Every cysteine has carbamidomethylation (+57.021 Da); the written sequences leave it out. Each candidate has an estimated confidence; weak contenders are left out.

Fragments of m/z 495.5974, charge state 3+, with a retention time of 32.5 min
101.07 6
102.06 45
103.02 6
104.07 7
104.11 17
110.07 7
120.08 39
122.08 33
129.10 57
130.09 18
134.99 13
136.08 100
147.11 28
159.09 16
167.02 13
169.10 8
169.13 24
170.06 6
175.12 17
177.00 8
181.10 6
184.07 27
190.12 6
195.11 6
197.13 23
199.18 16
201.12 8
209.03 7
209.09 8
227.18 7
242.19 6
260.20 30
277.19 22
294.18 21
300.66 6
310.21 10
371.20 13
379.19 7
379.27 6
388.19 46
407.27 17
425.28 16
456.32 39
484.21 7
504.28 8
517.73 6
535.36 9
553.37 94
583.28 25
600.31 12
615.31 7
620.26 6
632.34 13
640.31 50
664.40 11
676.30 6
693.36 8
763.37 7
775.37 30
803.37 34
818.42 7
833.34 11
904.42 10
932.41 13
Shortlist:
1. VDRPDGYEPPVLK	confident
Modifications: none; Error: +2.2 ppm; Share of listed intensity explained: 62%; Backbone bonds with an ion: 9 of 12; Residues whose order the peaks leave open: D2-R3, P4-D5, P10-V11
Labelled peaks: 147.11 [y1], 260.20 [y2], 456.32 [y4], 553.37 [y5], 277.19 [y5(2+)], 693.36 [y12(2+)], 371.20 [b3], 583.28 [b5], 640.31 [b6], 803.37 [b7], 932.41 [b8], 129.10 [y1-H2O], 130.09 [y1-NH3], 242.19 [y2-H2O], 664.40 [y6-H2O], 775.37 [a7], 904.42 [a8], 169.13 [internal PV-CO], 195.11 [internal PP], 197.13 [internal PV], 294.18 [internal PPV], 310.21 [internal PVL], 407.27 [internal PPVL], 484.21 [internal DRPD], 102.06 [E immonium], 136.08 [Y immonium]

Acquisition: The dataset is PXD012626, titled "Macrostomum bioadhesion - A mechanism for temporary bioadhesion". The sample under study is from Macrostomum lignano. Footprint, tail tissue or PNA pull-down proteins reduced (DTT), alkylated (iodoacetamide), digested with trypsin, chymotrypsin, V8, LysC or LysN, ZipTip C18 cleanup; nano-HPLC C18 column coupled to Q Exactive. The proteins underwent trypsin digestion. Acquisition details: instrument Q Exactive, fragmentation HCD.